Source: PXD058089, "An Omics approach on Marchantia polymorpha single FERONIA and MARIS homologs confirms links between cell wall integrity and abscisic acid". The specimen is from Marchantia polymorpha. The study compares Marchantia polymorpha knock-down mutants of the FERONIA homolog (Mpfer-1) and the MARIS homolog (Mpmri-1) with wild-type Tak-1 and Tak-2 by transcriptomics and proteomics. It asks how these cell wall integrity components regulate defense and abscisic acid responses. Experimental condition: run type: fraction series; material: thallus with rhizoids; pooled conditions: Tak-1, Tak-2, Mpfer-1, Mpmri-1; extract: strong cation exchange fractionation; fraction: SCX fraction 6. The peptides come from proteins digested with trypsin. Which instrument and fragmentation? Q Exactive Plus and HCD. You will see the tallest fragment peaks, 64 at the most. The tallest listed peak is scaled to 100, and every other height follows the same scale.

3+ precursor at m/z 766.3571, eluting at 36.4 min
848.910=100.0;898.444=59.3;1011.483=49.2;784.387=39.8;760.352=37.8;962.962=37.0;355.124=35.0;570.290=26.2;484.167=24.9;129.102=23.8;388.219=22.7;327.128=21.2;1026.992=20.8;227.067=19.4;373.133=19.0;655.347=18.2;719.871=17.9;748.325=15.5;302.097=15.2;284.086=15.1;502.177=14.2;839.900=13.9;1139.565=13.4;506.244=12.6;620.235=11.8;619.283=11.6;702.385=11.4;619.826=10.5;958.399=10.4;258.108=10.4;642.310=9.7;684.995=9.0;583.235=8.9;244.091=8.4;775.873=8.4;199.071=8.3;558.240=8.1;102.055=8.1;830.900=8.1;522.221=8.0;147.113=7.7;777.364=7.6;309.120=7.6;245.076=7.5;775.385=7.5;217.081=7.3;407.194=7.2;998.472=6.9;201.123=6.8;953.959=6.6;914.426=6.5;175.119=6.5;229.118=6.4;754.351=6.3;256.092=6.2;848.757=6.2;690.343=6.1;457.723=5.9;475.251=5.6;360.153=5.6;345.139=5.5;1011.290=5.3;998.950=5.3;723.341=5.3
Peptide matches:
* EDGAEVEEEAVKPHSAGSSPGSK (almost certain, 99%)
Elemental formula: C94H149N27O40
Theoretical neutral mass: 2296.0455 Da
Mass error: +1.7 ppm
Matched intensity: 82%
Backbone bonds with an ion: 18 of 22
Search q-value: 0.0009
Organism: Marchantia polymorpha
Cleavage: one end was not made by the enzyme
Stretches of unproven order: A16-S18, P20-S22
Annotated peaks:
102.055: a1
129.102: y1-H2O
147.113: y1
201.123: int. EV-CO
217.081: a2
227.067: b2-H2O
229.118: int. EV
244.091: int. DGA
245.076: b2
258.108: int. GAE
284.086: b3-H2O
302.097: b3
345.139: a4
355.124: b4-H2O
373.133: b4
388.219: y4
457.723: y10++
475.251: y5
484.167: b5-H2O
502.177: b5
506.244: y11++
570.290: y12++
583.235: b6-H2O
619.826: y13++
655.347: y14++
684.995: y21+++
690.343: y8
719.871: y15++
723.341: y22+++
760.352: precursor-H2O+++
775.385: y16-H2O++
775.873: y16-NH3++
777.364: y9
784.387: y16++
839.900: y17-H2O++
848.910: y17++
898.444: y18++
914.426: y10
953.959: y19-H2O++
962.962: y19++
998.472: y20++
1011.483: y11
1026.992: y21++
1139.565: y12